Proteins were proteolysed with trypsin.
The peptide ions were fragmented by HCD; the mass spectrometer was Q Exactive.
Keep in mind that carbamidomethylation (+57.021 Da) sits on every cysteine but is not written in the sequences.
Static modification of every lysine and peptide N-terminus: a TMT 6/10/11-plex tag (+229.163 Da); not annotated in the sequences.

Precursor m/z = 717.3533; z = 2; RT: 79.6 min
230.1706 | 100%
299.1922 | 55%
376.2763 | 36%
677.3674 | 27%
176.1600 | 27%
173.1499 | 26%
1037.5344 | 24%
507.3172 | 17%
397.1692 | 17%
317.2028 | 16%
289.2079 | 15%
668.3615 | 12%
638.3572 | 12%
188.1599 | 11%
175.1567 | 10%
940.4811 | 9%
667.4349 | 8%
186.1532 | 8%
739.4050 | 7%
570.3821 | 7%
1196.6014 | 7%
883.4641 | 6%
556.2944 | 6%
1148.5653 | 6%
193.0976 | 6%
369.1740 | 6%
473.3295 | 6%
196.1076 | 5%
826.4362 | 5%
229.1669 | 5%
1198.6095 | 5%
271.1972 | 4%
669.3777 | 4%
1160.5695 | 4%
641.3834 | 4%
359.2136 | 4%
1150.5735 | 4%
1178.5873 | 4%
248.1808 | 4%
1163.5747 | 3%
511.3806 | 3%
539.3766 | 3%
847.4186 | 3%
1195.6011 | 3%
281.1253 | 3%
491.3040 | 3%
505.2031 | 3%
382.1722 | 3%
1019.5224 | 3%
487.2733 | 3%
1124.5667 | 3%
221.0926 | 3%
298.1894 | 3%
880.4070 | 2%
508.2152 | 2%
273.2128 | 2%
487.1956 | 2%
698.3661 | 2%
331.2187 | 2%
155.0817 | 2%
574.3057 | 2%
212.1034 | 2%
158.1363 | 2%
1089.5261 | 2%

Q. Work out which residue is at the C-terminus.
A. Lysine (K).

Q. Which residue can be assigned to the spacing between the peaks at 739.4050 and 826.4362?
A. The residue mass of serine (S) is 87.0320, which matches the gap of 87.0312.

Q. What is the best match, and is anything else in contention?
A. S[Phospho]PGGSTMMK
Chance of being right: 0.99

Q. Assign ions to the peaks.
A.
376.2763	y1
507.3172	y2
638.3572	y3
739.4050	y4
826.4362	y5
883.4641	y6
940.4811	y7
1037.5344	y8
397.1692	b1
1019.5224	y8-18
698.3661	b6-98
369.1740	a1
668.3615	precursor-98(2+)
212.1034	int PGG
230.1706	intact tag

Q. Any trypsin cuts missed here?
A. It has none.

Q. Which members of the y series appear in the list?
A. y1, y2, y3, y4, y5, y6, y7 and y8.